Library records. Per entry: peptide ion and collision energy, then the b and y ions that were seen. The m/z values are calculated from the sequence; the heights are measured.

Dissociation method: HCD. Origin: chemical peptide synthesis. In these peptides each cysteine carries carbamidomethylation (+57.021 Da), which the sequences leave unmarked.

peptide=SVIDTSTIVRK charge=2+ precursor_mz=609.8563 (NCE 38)
147.11 13 [y1]
187.11 54 [b2]
300.19 3 [b3]
303.21 6 [y2]
402.28 11 [y3]
402.75 6 [y7^2+]
415.22 3 [b4]
460.26 5 [y8^2+]
515.37 10 [y4]
516.81 6 [y9^2+]
616.41 20 [y5]
703.45 36 [y6]
804.49 72 [y7]
919.52 100 [y8]
1032.60 64 [y9]

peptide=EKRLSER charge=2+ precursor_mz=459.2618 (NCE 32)
175.12 65 [y1]
304.16 22 [y2]
394.74 100 [y6^2+]
414.25 14 [b3]
504.28 9 [y4]
743.40 9 [b6]

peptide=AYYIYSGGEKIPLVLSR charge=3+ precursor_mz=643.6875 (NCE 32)
175.12 13 [y1]
235.11 41 [b2]
262.15 5 [y2]
342.72 17 [y6^2+]
375.24 10 [y3]
398.17 27 [b3]
511.26 4 [b4]
566.77 2 [b10^2+]
584.86 15 [y11^2+]
587.39 21 [y5]
623.31 2 [b11^2+]
628.37 41 [y12^2+]
684.44 96 [y6]
709.90 99 [y13^2+]
766.45 62 [y14^2+]
797.52 20 [y7]
834.46 2 [b15^2+]
847.98 100 [y15^2+]
925.62 10 [y8]
929.51 3 [y16^2+]
1004.44 3 [b9]
1054.66 5 [y9]
1111.68 5 [y10]
1168.70 10 [y11]
1245.61 5 [b11]
1255.74 12 [y12]
1418.80 7 [y13]